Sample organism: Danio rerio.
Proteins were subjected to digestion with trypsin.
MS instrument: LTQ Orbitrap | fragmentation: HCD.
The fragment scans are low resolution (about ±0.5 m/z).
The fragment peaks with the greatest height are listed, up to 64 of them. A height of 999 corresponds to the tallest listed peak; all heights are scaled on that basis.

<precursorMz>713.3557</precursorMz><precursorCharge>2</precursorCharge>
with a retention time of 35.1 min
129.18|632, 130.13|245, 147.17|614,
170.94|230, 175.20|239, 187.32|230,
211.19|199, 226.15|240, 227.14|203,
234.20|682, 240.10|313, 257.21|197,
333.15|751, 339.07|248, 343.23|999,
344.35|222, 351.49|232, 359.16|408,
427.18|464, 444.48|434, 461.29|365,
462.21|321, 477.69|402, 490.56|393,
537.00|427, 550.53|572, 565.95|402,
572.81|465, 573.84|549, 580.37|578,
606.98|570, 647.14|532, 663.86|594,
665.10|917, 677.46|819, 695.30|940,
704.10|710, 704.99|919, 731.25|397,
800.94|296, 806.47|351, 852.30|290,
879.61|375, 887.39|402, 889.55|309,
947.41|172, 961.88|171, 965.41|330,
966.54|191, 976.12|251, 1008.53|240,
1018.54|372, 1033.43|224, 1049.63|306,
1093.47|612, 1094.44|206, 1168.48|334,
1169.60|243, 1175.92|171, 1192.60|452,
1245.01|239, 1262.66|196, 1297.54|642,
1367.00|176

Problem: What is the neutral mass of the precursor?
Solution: 1424.697 Da, i.e. (m/z − 1.00728) × 2.

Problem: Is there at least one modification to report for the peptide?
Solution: Yes, the peptide carries carbamidomethylation on C3.

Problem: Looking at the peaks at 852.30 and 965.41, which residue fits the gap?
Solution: A residue mass of 113.08, that of leucine or isoleucine (L/I), matches the observed gap of 113.11.

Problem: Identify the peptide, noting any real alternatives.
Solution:
1. KEC[+57.0215]EAYALQVSK | almost certain

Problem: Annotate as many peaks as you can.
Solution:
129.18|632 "y1-H2O", 130.13|245 "?", 147.17|614 "y1",
170.94|230 "?", 175.20|239 "?", 187.32|230 "?",
211.19|199 "?", 226.15|240 "?", 227.14|203 "?",
234.20|682 "y2", 240.10|313 "b2-H2O", 257.21|197 "?",
333.15|751 "y3", 339.07|248 "?", 343.23|999 "?",
344.35|222 "?", 351.49|232 "?", 359.16|408 "?",
427.18|464 "?", 444.48|434 "?", 461.29|365 "y4",
462.21|321 "?", 477.69|402 "?", 490.56|393 "?",
537.00|427 "?", 550.53|572 "?", 565.95|402 "?",
572.81|465 "?", 573.84|549 "?", 580.37|578 "?",
606.98|570 "?", 647.14|532 "?", 663.86|594 "?",
665.10|917 "?", 677.46|819 "?", 695.30|940 "?",
704.10|710 "p-H2O++", 704.99|919 "?", 731.25|397 "?",
800.94|296 "?", 806.47|351 "?", 852.30|290 "b7",
879.61|375 "y8", 887.39|402 "?", 889.55|309 "?",
947.41|172 "b8-H2O", 961.88|171 "?", 965.41|330 "b8",
966.54|191 "b8 13C", 976.12|251 "?", 1008.53|240 "y9",
1018.54|372 "?", 1033.43|224 "?", 1049.63|306 "?",
1093.47|612 "b9", 1094.44|206 "b9 13C", 1168.48|334 "y10",
1169.60|243 "y10 13C", 1175.92|171 "?", 1192.60|452 "b10",
1245.01|239 "?", 1262.66|196 "b11-NH3", 1297.54|642 "y11",
1367.00|176 "?"

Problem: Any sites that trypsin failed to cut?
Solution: The count is 1, after K1.

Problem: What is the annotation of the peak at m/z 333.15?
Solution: The ion observed at m/z 333.15 is y3. It represents the last 3 residues (VSK), charge 1+.

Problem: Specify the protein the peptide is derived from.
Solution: Exosome RNA helicase MTR4 (mtrex, Q6P7X6), residues 390 to 401.

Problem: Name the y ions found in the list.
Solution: y1, y2, y3, y4, y8, y9, y10 and y11.